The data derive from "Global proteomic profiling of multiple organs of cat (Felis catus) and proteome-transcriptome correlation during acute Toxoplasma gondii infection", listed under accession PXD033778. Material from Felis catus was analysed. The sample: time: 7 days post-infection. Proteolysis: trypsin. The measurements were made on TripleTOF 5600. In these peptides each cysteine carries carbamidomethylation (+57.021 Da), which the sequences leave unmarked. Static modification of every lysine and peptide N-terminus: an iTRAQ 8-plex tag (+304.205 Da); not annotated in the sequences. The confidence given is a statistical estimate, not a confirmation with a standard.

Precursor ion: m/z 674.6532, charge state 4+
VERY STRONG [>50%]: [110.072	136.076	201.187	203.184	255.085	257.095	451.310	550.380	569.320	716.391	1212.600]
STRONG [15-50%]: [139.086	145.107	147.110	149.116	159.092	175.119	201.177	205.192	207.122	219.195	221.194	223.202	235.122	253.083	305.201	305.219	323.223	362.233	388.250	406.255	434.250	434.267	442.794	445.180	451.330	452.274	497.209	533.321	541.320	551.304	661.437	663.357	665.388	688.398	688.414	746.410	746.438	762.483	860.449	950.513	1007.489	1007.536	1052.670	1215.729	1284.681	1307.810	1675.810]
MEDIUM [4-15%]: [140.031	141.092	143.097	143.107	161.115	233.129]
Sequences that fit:
- EVVNIQTWINKPDVK	0.90
Chemical formula: C102[13C]21H203N30[15N]3O33; Matched intensity: 13%; Residues whose order the peaks leave open: V3-N4, I5-D13
Ions assigned:
imm. W	159.092
a1	406.255
b1	434.250
y1	451.310
b2	533.321
y2	550.380
b4	746.438